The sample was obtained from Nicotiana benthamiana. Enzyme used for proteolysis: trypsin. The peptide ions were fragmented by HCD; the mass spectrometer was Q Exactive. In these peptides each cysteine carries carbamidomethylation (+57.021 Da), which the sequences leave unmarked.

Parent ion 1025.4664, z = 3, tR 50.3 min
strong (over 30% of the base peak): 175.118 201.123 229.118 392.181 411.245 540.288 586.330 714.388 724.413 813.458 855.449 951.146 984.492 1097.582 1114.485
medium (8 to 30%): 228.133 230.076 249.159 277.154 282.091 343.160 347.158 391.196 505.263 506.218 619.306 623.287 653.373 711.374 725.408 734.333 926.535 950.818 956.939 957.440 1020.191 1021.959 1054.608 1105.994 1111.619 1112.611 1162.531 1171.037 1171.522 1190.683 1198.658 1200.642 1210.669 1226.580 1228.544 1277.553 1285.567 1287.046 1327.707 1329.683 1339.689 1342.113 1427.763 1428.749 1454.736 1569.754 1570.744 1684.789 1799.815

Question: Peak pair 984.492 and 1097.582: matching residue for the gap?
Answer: gap=113.090; residue=leucine or isoleucine (L/I); residue mass=113.084

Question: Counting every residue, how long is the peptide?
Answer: 26 residues in total.

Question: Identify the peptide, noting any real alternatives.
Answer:
1. DIYLNDIGEENNDDDELLEMAIEHVR - 0.99

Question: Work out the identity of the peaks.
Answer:
mz,ion
175.118,y1
201.123,a2
228.133,int LN
229.118,b2
230.076,int ND
249.159,int IY-28
277.154,int IY
343.160,int LND
391.196,int YLN
392.181,b3
411.245,y3
505.263,b4
540.288,y4
619.306,b5
653.373,y5
724.413,y6
734.333,b6
855.449,y7
956.939,y16^2
957.440,y16^2+i
984.492,y8
1097.582,y9
1114.485,y19^2
1162.531,b10
1171.037,y20^2
1210.669,y10
1228.544,y21^2
1285.567,y22^2
1339.689,y11
1342.113,y23^2
1454.736,y12
1569.754,y13
1684.789,y14

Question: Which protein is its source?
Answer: Transcription elongation factor spt6 (LOC104249461, A0A1U7YJD0, Nicotiana sylvestris), residues 1050 to 1075; number of other genes with the same peptide: 3.

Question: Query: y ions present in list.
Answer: y1, y3, y4, y5, y6, y7, y8, y9, y10, y11, y12, y13, y14, y16, y19, y20, y21, y22 and y23.